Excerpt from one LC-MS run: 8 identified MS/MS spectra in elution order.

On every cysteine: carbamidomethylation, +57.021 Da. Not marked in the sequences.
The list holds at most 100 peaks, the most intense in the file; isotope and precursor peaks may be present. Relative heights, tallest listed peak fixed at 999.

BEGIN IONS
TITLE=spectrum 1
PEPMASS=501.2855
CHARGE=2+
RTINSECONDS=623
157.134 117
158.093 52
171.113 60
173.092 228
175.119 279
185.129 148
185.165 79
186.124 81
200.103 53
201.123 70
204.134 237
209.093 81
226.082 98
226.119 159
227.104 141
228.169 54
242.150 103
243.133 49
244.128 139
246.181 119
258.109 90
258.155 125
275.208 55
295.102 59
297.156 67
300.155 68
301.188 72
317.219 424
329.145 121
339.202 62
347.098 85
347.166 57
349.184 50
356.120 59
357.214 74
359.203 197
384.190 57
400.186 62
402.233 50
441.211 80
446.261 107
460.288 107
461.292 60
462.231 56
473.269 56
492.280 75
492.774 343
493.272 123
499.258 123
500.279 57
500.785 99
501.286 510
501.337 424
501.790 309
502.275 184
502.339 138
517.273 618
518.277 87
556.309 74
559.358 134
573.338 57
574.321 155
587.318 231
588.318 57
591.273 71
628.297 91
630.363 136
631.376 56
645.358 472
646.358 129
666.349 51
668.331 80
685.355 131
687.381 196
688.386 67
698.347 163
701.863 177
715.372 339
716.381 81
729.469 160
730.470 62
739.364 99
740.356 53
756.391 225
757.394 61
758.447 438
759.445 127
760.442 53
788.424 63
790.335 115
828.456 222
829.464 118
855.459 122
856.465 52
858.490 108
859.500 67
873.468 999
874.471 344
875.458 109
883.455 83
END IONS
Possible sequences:
  KDIAQEAVK - secure, 99%
Ions assigned:
226.119  b2-18
227.104  b2-17
228.169  y2-18
244.128  b2
246.181  y2
300.155  int DIA
317.219  y3
329.145  int AQE
339.202  b3-18
357.214  b3
400.186  int AQEA
446.261  y4
492.280  p-18(2+)
492.774  p-17(2+)
493.272  p-17(2+) isotope
501.286  p(2+)
501.790  p(2+) isotope
556.309  b5
574.321  y5
645.358  y6
646.358  y6 isotope
668.331  b6-17
685.355  b6
739.364  b7-17
756.391  b7
757.394  b7 isotope
758.447  y7
759.445  y7 isotope
760.442  y7 2nd isotope
855.459  b8
856.465  b8 isotope
873.468  y8
874.471  y8 isotope

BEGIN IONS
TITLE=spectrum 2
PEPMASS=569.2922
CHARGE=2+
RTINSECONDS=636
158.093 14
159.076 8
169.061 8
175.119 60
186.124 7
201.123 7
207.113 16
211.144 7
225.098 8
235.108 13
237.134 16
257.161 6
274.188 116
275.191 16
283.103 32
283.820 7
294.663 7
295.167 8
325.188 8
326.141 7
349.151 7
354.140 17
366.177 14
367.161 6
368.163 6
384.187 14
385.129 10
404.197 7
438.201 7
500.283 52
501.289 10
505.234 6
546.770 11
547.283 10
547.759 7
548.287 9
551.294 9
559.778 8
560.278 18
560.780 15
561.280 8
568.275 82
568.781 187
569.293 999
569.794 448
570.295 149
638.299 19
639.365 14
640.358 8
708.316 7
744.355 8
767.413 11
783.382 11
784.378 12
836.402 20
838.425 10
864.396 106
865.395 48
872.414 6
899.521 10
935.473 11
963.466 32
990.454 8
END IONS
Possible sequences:
  [Gln->pyro-Glu]-QGNAQRPEVR - secure, 99%
Ions assigned:
158.093  y1-17
169.061  b2
175.119  y1
257.161  y2-17
274.188  y2
275.191  y2 isotope
283.103  b3
354.140  b4
500.283  y4
501.289  y4 isotope
569.293  p(2+)
569.794  p(2+) isotope
570.295  p(2+) 2nd isotope
638.299  b6
767.413  y6-17
836.402  a8
864.396  b8
865.395  b8 isotope
935.473  a9
963.466  b9

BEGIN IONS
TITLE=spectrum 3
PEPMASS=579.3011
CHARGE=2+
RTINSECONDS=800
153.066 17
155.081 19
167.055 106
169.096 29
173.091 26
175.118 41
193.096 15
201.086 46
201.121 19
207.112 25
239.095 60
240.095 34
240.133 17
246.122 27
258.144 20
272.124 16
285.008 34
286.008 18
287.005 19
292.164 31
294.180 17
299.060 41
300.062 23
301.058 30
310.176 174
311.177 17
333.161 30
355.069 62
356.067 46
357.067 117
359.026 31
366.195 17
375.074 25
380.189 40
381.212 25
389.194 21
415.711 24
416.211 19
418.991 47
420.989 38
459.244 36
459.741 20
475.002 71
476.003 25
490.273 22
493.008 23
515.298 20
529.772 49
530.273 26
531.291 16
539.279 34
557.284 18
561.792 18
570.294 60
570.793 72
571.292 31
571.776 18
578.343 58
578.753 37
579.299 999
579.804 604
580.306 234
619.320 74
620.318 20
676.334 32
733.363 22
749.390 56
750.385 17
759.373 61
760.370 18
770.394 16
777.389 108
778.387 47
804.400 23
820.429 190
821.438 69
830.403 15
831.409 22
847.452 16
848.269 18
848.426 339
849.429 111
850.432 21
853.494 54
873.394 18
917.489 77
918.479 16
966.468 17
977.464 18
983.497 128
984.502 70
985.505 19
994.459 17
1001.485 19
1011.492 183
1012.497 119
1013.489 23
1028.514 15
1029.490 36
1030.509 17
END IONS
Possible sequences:
  RGYIEGTAYK - secure, 99%
Ions assigned:
292.164  y2-18
310.176  y2
311.177  y2 isotope
380.189  b7-18(2+)
381.212  y3
389.194  b7(2+)
415.711  b8-18(2+)
416.211  b8-18(2+) isotope
490.273  b4
539.279  y5
570.294  p-18(2+)
570.793  p-17(2+)
571.292  p-17(2+) isotope
579.299  p(2+)
579.804  p(2+) isotope
580.306  p(2+) 2nd isotope
619.320  b5
620.318  b5 isotope
676.334  b6
749.390  a7
759.373  b7-18
760.370  b7-18 isotope
777.389  b7
778.387  b7 isotope
820.429  a8
821.438  a8 isotope
830.403  b8-18
831.409  b8-17
848.426  b8
849.429  b8 isotope
850.432  b8 2nd isotope
983.497  y9-18
984.502  y9-18 isotope
985.505  y9-18 2nd isotope
994.459  b9-17
1001.485  y9
1011.492  b9
1012.497  b9 isotope

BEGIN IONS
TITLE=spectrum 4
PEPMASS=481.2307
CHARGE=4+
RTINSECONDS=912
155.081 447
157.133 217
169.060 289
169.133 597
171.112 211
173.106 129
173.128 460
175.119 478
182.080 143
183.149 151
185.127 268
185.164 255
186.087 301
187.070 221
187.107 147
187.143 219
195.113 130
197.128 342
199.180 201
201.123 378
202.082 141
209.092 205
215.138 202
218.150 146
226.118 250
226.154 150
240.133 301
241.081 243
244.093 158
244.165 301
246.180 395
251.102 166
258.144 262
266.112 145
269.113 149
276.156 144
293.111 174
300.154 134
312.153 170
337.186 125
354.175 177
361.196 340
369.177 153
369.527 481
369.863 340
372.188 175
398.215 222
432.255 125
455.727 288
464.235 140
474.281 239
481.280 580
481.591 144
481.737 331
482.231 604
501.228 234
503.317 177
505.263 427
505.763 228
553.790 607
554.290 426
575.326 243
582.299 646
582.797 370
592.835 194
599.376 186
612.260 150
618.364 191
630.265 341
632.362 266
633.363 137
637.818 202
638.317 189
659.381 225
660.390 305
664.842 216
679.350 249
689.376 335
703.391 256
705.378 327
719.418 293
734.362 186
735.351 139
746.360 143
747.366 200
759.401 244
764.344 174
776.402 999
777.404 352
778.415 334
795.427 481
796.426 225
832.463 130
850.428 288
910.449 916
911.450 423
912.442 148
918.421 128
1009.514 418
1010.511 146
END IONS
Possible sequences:
  NKEEEEGPVDYEKEVK - secure, 99%
Ions assigned:
226.118  b2-17
246.180  y2
312.153  int PVD
354.175  b3-18
369.177  int GPVD
369.527  y9(3+)
369.863  y9(3+) isotope
372.188  b3
398.215  y6(2+)
455.727  y7(2+)
501.228  b4
503.317  y4
505.263  y8(2+)
505.763  y8(2+) isotope
553.790  y9(2+)
554.290  y9(2+) isotope
582.299  y10(2+)
582.797  y10(2+) isotope
612.260  b5-18
630.265  b5
632.362  y5
633.363  y5 isotope
637.818  y11-18(2+)
638.317  y11-18(2+) isotope
795.427  y6
796.426  y6 isotope
910.449  y7
911.450  y7 isotope
1009.514  y8
1010.511  y8 isotope

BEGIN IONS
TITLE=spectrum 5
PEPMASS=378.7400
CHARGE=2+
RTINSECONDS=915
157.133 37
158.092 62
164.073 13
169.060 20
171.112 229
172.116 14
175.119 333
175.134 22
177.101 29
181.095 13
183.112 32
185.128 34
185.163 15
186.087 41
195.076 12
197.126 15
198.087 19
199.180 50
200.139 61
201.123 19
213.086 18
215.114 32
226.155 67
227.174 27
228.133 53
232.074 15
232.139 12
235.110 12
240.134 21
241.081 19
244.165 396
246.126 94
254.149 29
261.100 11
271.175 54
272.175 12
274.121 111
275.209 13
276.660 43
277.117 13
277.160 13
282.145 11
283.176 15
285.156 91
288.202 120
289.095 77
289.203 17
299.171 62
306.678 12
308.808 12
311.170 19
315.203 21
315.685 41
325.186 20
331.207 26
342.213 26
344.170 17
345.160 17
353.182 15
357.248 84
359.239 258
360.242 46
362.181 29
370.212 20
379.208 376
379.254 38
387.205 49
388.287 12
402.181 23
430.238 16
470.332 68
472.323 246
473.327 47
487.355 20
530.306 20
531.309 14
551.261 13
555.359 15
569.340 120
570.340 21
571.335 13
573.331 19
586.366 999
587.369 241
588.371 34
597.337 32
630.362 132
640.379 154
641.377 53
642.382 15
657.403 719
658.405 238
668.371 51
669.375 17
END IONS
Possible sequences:
  VANLALR - secure, 99%
Ions assigned:
157.133  int LA-28
158.092  y1-17
171.112  b2
172.116  b2 isotope
175.119  y1
185.128  int LA
186.087  int AN
200.139  int NL-28
228.133  int NL
271.175  y2-17
272.175  y2-17 isotope
285.156  b3
288.202  y2
289.203  y2 isotope
299.171  int ANL
342.213  y3-17
359.239  y3
360.242  y3 isotope
472.323  y4
473.327  y4 isotope
569.340  y5-17
570.340  y5-17 isotope
586.366  y5
587.369  y5 isotope
588.371  y5 2nd isotope
640.379  y6-17
641.377  y6-17 isotope
642.382  y6-17 2nd isotope
657.403  y6
658.405  y6 isotope
Probably co-isolated: GACLLPK (2+), giving y2 244.165, b3 289.095, y3 357.248, b4 402.181, y4 470.332, y5 630.362

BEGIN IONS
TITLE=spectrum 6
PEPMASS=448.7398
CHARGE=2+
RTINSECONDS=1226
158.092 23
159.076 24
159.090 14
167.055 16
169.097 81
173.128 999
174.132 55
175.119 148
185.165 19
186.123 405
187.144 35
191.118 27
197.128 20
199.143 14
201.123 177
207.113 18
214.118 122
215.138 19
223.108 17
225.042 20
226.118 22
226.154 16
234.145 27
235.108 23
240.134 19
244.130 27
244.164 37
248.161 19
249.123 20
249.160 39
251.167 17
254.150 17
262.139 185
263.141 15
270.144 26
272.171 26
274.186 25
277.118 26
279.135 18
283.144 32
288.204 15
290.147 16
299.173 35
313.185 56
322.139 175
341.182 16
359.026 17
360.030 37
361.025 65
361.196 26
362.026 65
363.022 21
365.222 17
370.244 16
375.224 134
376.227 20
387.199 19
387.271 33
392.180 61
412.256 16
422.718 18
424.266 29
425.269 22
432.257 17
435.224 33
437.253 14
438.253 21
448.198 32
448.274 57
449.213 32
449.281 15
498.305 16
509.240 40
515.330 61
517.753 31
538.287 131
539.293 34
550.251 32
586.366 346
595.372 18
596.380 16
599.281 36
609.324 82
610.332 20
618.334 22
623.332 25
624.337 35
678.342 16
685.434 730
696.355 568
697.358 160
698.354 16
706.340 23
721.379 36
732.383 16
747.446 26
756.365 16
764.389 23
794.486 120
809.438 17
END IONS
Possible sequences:
  SLSAYLDK - secure, 99%
Ions assigned:
173.128  a2
174.132  a2 isotope
201.123  b2
244.130  y2-18
262.139  y2
263.141  y2 isotope
270.144  b3-18
322.139  int SAY
341.182  b4-18
375.224  y3
376.227  y3 isotope
392.180  int YLD
435.224  int LSAY
538.287  y4
539.293  y4 isotope
609.324  y5
610.332  y5 isotope
678.342  y6-18
696.355  y6
697.358  y6 isotope
809.438  y7

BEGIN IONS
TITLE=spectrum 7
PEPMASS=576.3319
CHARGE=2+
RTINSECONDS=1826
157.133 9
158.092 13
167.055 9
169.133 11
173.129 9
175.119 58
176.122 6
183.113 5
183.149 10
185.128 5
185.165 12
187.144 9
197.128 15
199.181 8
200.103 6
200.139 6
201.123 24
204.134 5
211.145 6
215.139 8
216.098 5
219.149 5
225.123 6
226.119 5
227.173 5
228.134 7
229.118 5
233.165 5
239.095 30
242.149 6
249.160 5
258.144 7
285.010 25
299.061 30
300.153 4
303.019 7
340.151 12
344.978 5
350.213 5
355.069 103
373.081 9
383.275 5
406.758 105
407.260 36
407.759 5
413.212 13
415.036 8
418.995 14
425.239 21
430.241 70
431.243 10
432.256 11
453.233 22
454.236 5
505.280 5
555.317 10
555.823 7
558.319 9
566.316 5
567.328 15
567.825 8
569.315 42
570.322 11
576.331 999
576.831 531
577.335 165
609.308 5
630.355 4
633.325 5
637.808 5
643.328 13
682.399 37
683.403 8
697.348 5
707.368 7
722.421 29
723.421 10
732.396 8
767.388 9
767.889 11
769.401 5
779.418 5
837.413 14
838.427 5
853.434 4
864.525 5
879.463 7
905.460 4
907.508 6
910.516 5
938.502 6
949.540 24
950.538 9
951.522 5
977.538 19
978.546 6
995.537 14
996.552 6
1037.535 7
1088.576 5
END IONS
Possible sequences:
  [Gln->pyro-Glu]-QLDLLRPSAR - secure, 99%
Ions assigned:
158.092  y1-17
175.119  y1
176.122  y1 isotope
197.128  a2
225.123  b2
340.151  b3
350.213  y6(2+)
383.275  int LLR
406.758  y7(2+)
407.260  y7(2+) isotope
407.759  y7(2+) 2nd isotope
413.212  y4-17
425.239  a4
430.241  y4
431.243  y4 isotope
453.233  b4
454.236  b4 isotope
566.316  b5
567.328  p-18(2+)
567.825  p-18(2+) isotope
569.315  y5-17
570.322  y5-17 isotope
576.331  p(2+)
576.831  p(2+) isotope
577.335  p(2+) 2nd isotope
682.399  y6-17
683.403  y6-17 isotope
722.421  b6
723.421  b6 isotope
910.516  y8-17
949.540  a9
950.538  a9 isotope
977.538  b9
978.546  b9 isotope

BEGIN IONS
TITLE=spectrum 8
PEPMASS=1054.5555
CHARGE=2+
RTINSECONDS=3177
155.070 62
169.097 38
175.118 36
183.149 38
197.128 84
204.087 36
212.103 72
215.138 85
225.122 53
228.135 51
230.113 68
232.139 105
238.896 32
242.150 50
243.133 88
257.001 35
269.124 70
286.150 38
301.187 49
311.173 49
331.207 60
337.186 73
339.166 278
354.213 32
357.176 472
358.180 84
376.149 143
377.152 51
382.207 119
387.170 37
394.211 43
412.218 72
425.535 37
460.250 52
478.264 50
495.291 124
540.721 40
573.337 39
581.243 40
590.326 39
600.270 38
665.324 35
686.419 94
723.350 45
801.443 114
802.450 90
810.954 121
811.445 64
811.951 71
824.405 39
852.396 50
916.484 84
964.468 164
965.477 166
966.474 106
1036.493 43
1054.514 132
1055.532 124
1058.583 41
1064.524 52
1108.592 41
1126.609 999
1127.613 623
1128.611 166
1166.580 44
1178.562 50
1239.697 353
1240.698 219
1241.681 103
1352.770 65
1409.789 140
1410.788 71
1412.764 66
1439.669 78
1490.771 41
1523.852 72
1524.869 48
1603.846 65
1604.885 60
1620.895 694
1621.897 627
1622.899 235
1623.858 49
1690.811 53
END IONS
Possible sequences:
  EINMPNGLLPLDDILEVGR - secure, 99%
Ions assigned:
175.118  y1
212.103  int PN
215.138  a2
225.122  b2-18
228.135  int IN
232.139  y2
243.133  b2
269.124  int PNG
331.207  y3
339.166  b3-18
357.176  b3
358.180  b3 isotope
382.207  int PNGL
460.250  y4
495.291  int PNGLL
573.337  y5
686.419  y6
801.443  y7
802.450  y7 isotope
810.954  y15(2+)
852.396  b8-17
965.477  b9-17
966.474  b9-17 isotope
1108.592  y10-18
1126.609  y10
1127.613  y10 isotope
1128.611  y10 2nd isotope
1239.697  y11
1240.698  y11 isotope
1352.770  y12
1409.789  y13
1410.788  y13 isotope
1523.852  y14
1603.846  y15-17
1620.895  y15
1621.897  y15 isotope
1622.899  y15 2nd isotope

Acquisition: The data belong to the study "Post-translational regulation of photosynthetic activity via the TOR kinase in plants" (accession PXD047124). The sample was taken from Nicotiana benthamiana. The study asks how TOR kinase regulates the chloroplast ppGpp synthase RSH3. Proteomic runs in Nicotiana benthamiana leaves test proximity labelling of proteins by TurboID-LST8 against a TurboID-YFP control (with or without co-expressed RSH3-GFP, 30 min or 2 h biotin). They also map phosphosites on immunoprecipitated RSH3 N-terminal region-GFP after TOR inhibition with AZD-8055 or a mock control. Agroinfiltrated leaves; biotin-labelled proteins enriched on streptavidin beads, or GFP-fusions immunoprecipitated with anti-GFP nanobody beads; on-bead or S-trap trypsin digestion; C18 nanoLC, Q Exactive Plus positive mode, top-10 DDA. Recorded for this sample: material: leaf; treatment: biotin labelling; extract: streptavidin enrichment of biotinylated proteins. Proteins were proteolysed with trypsin. The fragmentation method was HCD.